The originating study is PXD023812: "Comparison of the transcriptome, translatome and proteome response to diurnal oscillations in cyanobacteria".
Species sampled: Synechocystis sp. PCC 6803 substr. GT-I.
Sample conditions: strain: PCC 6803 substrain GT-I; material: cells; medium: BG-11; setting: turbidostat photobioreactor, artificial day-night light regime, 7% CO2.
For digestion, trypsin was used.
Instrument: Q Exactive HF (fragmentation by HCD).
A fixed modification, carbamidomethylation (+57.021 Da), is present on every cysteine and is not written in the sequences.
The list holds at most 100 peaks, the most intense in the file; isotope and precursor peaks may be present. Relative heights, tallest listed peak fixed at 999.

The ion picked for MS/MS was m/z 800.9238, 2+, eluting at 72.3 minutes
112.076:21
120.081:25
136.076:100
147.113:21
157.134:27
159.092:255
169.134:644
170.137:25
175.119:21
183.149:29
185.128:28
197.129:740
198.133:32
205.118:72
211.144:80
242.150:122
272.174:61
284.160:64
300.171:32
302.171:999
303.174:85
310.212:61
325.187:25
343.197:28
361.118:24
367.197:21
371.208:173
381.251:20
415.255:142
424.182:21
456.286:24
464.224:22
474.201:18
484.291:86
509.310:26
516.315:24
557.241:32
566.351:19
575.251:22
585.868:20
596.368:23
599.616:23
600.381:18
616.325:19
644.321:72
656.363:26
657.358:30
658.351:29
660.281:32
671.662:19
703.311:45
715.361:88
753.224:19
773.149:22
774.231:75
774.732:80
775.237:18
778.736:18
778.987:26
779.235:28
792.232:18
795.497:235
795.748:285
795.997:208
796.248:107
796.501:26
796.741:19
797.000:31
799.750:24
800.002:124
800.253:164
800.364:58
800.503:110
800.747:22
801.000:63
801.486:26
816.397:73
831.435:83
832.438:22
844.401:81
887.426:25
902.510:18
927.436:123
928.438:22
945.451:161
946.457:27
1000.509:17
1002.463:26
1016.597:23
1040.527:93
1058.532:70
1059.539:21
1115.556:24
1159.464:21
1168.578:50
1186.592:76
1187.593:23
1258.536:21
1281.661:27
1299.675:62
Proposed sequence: ALWLCAETLQLPVS
Confidence: near certain
Share of listed intensity explained: 63%
Bond coverage: 11 of 13
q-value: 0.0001
Protein: Renin-binding protein (slr1975, P74124)
Residues: 378-391
Taxon: Synechocystis sp.
Order taken from the database: A1-L2, V13-S14
Assigned peaks: 157.134 = a2, 159.092 = imm W, 169.134 = internal PV-CO, 170.137 = internal PV-CO isotope, 183.149 = internal LP-CO, 185.128 = b2, 197.129 = internal PV, 198.133 = internal PV isotope, 205.118 = y2, 211.144 = internal LP, 242.150 = internal LQ, 272.174 = internal LW-CO, 284.160 = y3-H2O, 300.171 = internal LW, 302.171 = y3, 303.174 = y3 isotope, 310.212 = internal LPV, 325.187 = internal TLQ-H2O, 343.197 = internal TLQ, 361.118 = internal CAE, 371.208 = b3, 415.255 = y4, 474.201 = internal LCAE, 484.291 = b4, 616.325 = a5, 644.321 = b5, 715.361 = b6, 844.401 = b7, 927.436 = b8-H2O, 928.438 = b8-H2O isotope, 945.451 = b8, 946.457 = b8 isotope, 1040.527 = b9-H2O, 1058.532 = b9, 1059.539 = b9 isotope, 1168.578 = b10-H2O, 1186.592 = b10, 1187.593 = b10 isotope, 1281.661 = b11-H2O, 1299.675 = b11